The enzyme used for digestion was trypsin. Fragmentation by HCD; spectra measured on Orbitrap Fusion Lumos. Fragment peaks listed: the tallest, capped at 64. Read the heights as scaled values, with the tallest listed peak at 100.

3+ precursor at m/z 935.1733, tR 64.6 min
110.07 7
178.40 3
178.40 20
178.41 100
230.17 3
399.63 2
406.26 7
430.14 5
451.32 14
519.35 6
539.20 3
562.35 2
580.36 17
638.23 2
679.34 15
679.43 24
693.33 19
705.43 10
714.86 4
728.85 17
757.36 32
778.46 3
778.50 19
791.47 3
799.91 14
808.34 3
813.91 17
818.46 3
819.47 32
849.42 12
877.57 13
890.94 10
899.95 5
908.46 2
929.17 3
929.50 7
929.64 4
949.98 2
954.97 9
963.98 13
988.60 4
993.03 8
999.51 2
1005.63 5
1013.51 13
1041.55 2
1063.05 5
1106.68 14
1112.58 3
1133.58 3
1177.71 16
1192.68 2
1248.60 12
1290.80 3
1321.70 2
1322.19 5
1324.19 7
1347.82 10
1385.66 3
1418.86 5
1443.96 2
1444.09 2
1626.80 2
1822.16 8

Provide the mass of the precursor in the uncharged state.
That works out to 2802.498 Da: (m/z − 1.00728) × 3.

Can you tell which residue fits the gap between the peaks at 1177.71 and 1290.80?
Taking the difference yields 113.09, in agreement with leucine or isoleucine (L/I), residue mass 113.08.

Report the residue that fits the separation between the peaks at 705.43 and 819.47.
gap=114.04; residue=asparagine (N); residue mass=114.04

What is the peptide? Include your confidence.
#1 [+304.2071]-TLWNPGC[+57.0215]DHAGIATQVVVEK[+304.2071] - almost certain, 99%

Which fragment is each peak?
110.07 = imm. H | 406.26 = b1 | 430.14 = internal PGC[+57.0215]D | 451.32 = y1 | 519.35 = b2 | 562.35 = y2-18 | 580.36 = y2 | 638.23 = internal PGC[+57.0215]DHA | 679.43 = y3 | 693.33 = b9^2 | 705.43 = b3 | 728.85 = b10^2 | 757.36 = b11^2 | 778.46 = y12^2 | 778.50 = y4 | 791.47 = a4 | 813.91 = b12^2 | 819.47 = b4 | 849.42 = b13^2 | 877.57 = y5 | 890.94 = b14-18^2 | 899.95 = b14^2 | 929.17 = precursor-18^3 | 929.50 = precursor-17^3 | 954.97 = b15-18^2 | 963.98 = b15^2 | 988.60 = y6-17 | 993.03 = y16^2 | 1005.63 = y6 | 1013.51 = b16^2 | 1063.05 = b17^2 | 1106.68 = y7 | 1112.58 = b18^2 | 1133.58 = b7 | 1177.71 = y8 | 1248.60 = b8 | 1290.80 = y9 | 1347.82 = y10 | 1385.66 = b9 | 1418.86 = y11 | 1626.80 = b12